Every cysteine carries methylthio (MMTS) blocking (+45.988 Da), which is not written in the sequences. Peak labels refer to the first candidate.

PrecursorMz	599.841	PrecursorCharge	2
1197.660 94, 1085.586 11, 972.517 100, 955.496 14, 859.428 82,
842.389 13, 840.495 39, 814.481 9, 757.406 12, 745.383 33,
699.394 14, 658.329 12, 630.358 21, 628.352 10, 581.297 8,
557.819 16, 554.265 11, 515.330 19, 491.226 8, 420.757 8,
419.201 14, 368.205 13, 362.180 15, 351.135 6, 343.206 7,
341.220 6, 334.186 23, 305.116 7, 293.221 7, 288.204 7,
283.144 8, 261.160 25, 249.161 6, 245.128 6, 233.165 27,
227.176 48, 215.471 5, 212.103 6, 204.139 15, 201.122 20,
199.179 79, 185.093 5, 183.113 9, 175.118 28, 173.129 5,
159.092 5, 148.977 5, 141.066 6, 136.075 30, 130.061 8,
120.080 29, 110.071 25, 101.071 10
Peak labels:
- y1 +R, 175.118
- y2 +L, 288.204
- y4 +NL, 515.330
- y5 +D, 630.358
- y6 +D, 745.383
- y7 +N, 859.428
- y8 +L, 972.517
- b2 +LL, 227.176
- a2, 199.179
- internal-LLN, 341.220
Call: LLLNDDNLLR (prob. 99%)
Explained intensity: 40%; Bond coverage: 7 of 9; Neutral mass: 1197.667 Da

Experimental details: Origin (species): Acipenser baerii. The digesting enzyme was trypsin. Instrument of acquisition: Orbitrap Exploris 480.